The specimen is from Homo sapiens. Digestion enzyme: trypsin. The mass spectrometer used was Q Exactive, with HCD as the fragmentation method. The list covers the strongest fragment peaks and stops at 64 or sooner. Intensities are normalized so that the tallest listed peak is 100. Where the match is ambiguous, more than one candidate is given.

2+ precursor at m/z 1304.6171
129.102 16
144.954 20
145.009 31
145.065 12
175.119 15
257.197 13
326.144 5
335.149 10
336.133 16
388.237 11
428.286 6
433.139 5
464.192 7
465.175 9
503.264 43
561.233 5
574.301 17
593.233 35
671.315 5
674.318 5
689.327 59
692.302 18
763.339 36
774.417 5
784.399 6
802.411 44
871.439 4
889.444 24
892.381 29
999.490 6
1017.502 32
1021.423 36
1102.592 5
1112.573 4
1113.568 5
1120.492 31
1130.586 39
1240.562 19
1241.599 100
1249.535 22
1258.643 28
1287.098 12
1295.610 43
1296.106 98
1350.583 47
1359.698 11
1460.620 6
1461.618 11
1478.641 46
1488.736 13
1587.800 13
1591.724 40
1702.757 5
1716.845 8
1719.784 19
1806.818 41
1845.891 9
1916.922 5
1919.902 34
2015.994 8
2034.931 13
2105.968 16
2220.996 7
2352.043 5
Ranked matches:
#1 KKMDADLSQLQTEVEEAVQ[Deamidated]EC[Carbamidomethyl]R [95%]
Elemental formula: C106H178N30O42S2 | Precursor error: +1.5 ppm | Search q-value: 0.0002 | Order taken from the database: none
Annotated peaks:
129.102 16 unassigned
144.954 20 unassigned
145.009 31 unassigned
145.065 12 unassigned
175.119 15 y1+
257.197 13 b2+
326.144 5 unassigned
335.149 10 y2+
336.133 16 unassigned
388.237 11 b3+
428.286 6 unassigned
433.139 5 internal-MDAD
464.192 7 y3+
465.175 9 unassigned
503.264 43 b4+
561.233 5 unassigned
574.301 17 b5+
593.233 35 y4+
671.315 5 b6-H2O+
674.318 5 unassigned
689.327 59 b6+
692.302 18 y5+
763.339 36 y6+
774.417 5 a7+
784.399 6 b7-H2O+
802.411 44 b7+
871.439 4 b8-H2O+
889.444 24 b8+
892.381 29 y7+
999.490 6 b9-H2O+
1017.502 32 b9+
1021.423 36 y8+
1102.592 5 a10+
1112.573 4 b10-H2O+
1113.568 5 b10-NH3+
1120.492 31 y9+
1130.586 39 b10+
1240.562 19 y21++
1241.599 100 unassigned
1249.535 22 y10+
1258.643 28 b11+
1287.098 12 unassigned
1295.610 43 precursor-H2O++
1296.106 98 precursor-NH3++
1350.583 47 y11+
1359.698 11 b12+
1460.620 6 y12-H2O+
1461.618 11 y12-NH3+
1478.641 46 y12+
1488.736 13 b13+
1587.800 13 b14+
1591.724 40 y13+
1702.757 5 y14-NH3+
1716.845 8 b15+
1719.784 19 y14+
1806.818 41 y15+
1845.891 9 b16+
1916.922 5 b17+
1919.902 34 y16+
2015.994 8 b18+
2034.931 13 y17+
2105.968 16 y18+
2220.996 7 y19+
2352.043 5 y20+